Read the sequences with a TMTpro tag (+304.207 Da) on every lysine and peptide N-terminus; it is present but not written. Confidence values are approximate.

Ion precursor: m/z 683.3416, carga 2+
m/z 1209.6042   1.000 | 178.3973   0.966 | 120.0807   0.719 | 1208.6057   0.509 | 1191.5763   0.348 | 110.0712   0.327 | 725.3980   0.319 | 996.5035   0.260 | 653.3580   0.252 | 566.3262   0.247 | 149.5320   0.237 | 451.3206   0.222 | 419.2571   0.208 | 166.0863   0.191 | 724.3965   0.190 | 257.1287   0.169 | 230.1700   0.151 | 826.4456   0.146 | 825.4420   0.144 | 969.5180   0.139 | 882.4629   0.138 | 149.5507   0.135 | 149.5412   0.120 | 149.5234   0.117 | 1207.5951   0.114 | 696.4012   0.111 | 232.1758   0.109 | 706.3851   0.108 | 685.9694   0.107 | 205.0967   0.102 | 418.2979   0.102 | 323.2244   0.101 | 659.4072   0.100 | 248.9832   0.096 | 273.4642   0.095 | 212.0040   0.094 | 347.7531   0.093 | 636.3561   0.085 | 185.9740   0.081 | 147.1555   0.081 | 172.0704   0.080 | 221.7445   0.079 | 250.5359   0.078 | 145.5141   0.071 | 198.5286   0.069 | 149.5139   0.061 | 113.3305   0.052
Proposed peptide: NFSATGNFGF, 0.99
Modifications: only the fixed ones
Formula: C57[13C]7H89N13[15N]2O18
Monoisotopic mass: 1364.6686 Da
Mass error: +0.1 ppm
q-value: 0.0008
Precursor neutral mass: 1364.669 Da
Termini: one end was not made by the enzyme
Ions assigned: 166.09 (y1), 419.26 (b1), 566.33 (b2), 653.36 (b3), 724.40 (b4), 825.44 (b5), 882.46 (b6), 996.50 (b7), 205.10 (y2-H2O), 706.39 (b4-H2O), 696.40 (a4), 120.08 (F immonium), 826.45 (b5+i)

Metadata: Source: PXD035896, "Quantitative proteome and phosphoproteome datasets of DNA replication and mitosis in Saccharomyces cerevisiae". Species: Saccharomyces cerevisiae. Proteins were proteolysed with trypsin. Ions fragmented via HCD.